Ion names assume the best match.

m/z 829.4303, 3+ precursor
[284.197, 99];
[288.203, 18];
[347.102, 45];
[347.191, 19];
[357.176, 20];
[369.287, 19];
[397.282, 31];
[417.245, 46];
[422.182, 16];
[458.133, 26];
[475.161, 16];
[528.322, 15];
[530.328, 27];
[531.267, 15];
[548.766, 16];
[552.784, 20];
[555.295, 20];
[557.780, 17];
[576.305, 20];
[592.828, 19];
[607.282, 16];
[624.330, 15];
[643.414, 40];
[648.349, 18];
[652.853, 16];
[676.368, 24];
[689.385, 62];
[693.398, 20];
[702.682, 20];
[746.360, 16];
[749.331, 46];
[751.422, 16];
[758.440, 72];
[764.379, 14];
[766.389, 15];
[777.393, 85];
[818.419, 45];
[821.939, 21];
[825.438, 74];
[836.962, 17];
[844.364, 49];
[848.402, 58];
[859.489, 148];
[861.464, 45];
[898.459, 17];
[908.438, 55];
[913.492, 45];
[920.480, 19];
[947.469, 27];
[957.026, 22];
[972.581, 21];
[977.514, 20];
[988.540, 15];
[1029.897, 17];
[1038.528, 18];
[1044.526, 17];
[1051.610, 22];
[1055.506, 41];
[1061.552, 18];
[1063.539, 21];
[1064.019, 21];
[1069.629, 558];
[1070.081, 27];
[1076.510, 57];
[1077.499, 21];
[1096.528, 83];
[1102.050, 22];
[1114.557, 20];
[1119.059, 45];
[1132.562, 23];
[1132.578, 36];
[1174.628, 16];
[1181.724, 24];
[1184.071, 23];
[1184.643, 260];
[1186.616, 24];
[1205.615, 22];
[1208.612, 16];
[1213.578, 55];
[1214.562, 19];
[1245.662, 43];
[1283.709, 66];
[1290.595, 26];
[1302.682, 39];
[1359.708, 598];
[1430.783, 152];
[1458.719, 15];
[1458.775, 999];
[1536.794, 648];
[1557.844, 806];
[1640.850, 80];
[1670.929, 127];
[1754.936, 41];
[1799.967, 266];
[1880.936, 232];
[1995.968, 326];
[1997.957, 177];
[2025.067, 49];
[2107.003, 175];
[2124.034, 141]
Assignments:
288.203 → y2 +LR
417.245 → y3 +E
530.328 → y4 +L
643.414 → y5 +I
758.440 → y6 +D
859.489 → y7 +T
972.581 → y8 +L
1069.629 → y9 +P
1184.643 → y10 +D
592.828 → y10^2
1283.709 → y11 +V
1102.050 → y20^2
284.197 → b3 +VIA
397.282 → b4 +I
528.322 → b5 +M
1132.562 → b11
1302.682 → b13 +AV
1051.610 → y9-18
898.459 → b9-18
1114.557 → b11-18
369.287 → a4
Candidate sequences:
- VIAIMGTTEESAVDPLTDILELR	good
Mods: none | Elemental formula: C108H184N26O38S | Monoisotopic mass: 2485.2986 Da | Mass error: -11.8 ppm | Backbone bonds with an ion: 14 of 22 | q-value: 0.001

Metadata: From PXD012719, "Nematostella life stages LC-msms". This one is from Nematostella vectensis. The sample was digested using trypsin. The spectra were recorded on Q Exactive. The software merged each recognised isotope cluster into one peak at charge 1.